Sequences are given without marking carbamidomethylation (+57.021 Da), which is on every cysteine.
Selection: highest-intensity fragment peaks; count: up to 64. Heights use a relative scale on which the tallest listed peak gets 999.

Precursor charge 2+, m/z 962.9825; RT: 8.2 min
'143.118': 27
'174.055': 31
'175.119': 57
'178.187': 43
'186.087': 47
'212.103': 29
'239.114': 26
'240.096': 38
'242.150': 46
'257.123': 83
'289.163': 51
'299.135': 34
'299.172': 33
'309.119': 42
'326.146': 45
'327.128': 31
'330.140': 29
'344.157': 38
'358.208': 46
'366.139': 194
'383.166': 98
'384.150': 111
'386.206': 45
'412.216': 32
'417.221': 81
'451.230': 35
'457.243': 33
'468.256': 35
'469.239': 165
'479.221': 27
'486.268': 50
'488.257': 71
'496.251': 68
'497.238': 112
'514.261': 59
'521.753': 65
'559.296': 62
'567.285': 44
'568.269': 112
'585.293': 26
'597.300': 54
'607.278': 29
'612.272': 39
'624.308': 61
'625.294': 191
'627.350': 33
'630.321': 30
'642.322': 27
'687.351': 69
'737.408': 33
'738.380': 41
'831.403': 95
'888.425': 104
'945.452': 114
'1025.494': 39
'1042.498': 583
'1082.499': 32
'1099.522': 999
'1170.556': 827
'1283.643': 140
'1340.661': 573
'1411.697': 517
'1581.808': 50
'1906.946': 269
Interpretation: QGASGIAGLAGPGGGSGAAAGAGGR
Confidence in the match: 99%
Elemental formula: C77H129N29O29
Mass error: -0.3 ppm
Matched intensity: 82%
Bond coverage: 19 of 24
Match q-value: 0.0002
Measured neutral mass: 1923.950 Da
Order taken from the database: Q1-G2, G5-I6, G15-S16, G21-A22
Fragment matches: 1099.522 y15, 1170.556 y16, 1042.498 y14, 1340.661 y18, 1411.697 y19, 625.294 b8-NH3, 1283.643 y17, 945.452 y13, 568.269 b7-NH3, 497.238 b6-NH3, 384.150 b5-NH3, 888.425 y12, 383.166 b5-H2O, 831.403 y11, 257.123 b3, 417.221 y5, 488.257 y6, 687.351 y9, 496.251 b6-H2O, 521.753 y14^2+, 559.296 y7, 624.308 b8-H2O, 514.261 b6, 175.119 y1, 289.163 y3, 486.268 a6, 1581.808 y21, 186.087 b2, 242.150 int(GIA), 326.146 b4-H2O, 567.285 b7-H2O, 738.380 b9-NH3, 344.157 b4, 240.096 b3-NH3, 299.172 int(GIAG), 1082.499 y15-NH3, 327.128 b4-NH3, 630.321 y8, 212.103 int(GPG), 642.322 b8, 585.293 b7, 239.114 b3-H2O

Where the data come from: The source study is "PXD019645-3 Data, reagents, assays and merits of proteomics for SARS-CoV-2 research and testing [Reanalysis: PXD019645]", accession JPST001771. Experimental condition: material: cells. Digestion protease: trypsin. Instrument of acquisition: Orbitrap Fusion Lumos.